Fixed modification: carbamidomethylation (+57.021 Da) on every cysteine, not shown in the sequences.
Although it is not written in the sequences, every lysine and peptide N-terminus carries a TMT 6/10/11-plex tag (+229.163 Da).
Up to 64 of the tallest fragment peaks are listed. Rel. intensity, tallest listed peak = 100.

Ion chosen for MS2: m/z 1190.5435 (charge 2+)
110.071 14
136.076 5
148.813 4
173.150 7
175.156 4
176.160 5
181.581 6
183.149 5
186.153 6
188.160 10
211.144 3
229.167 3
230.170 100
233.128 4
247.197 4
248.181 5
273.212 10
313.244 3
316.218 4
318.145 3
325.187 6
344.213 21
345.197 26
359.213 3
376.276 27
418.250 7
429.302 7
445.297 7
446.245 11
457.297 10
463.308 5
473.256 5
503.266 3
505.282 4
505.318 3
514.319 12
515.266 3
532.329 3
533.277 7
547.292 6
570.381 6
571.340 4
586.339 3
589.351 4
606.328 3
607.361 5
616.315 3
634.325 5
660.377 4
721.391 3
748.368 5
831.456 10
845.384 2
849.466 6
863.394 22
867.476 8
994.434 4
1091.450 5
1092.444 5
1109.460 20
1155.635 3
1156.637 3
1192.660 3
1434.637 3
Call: DTSTNDMDPLNPYGS[Phospho]SK
Confidence: fair
Next best: DTSTNDMDPLNPYGSS[Phospho]K, speculative
The peaks do not settle the modification site.
Taxon: Plasmodium falciparum | Observed mass: 2379.072 Da
Fragment annotation (best match):
110.071 14 n/a
136.076 5 Y immonium
148.813 4 n/a
173.150 7 n/a
175.156 4 n/a
176.160 5 n/a
181.581 6 n/a
183.149 5 n/a
186.153 6 n/a
188.160 10 n/a
211.144 3 n/a
229.167 3 n/a
230.170 100 tag ion
233.128 4 n/a
247.197 4 n/a
248.181 5 n/a
273.212 10 n/a
313.244 3 n/a
316.218 4 n/a
318.145 3 int. PYG
325.187 6 int. PLN
344.213 21 n/a
345.197 26 b1
359.213 3 n/a
376.276 27 y1
418.250 7 a2
429.302 7 n/a
445.297 7 y2-H2O
446.245 11 b2
457.297 10 n/a
463.308 5 y2
473.256 5 n/a
503.266 3 n/a
505.282 4 a3
505.318 3 n/a
514.319 12 n/a
515.266 3 b3-H2O
532.329 3 y3-H3PO4
533.277 7 b3
547.292 6 n/a
570.381 6 n/a
571.340 4 n/a
586.339 3 n/a
589.351 4 y4-H3PO4
606.328 3 a4
607.361 5 n/a
616.315 3 b4-H2O
634.325 5 b4
660.377 4 n/a
721.391 3 n/a
748.368 5 b5
831.456 10 n/a
845.384 2 b6-H2O
849.466 6 y6-H3PO4
863.394 22 b6
867.476 8 n/a
994.434 4 b7
1091.450 5 b8-H2O
1092.444 5 b8-NH3
1109.460 20 b8
1155.635 3 n/a
1156.637 3 n/a
1192.660 3 n/a
1434.637 3 n/a

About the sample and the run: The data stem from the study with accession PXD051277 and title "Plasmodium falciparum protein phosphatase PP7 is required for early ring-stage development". The sample is from Plasmodium falciparum 3D7. Digestion protease: trypsin. Note that the data were acquired on Orbitrap Eclipse with HCD fragmentation.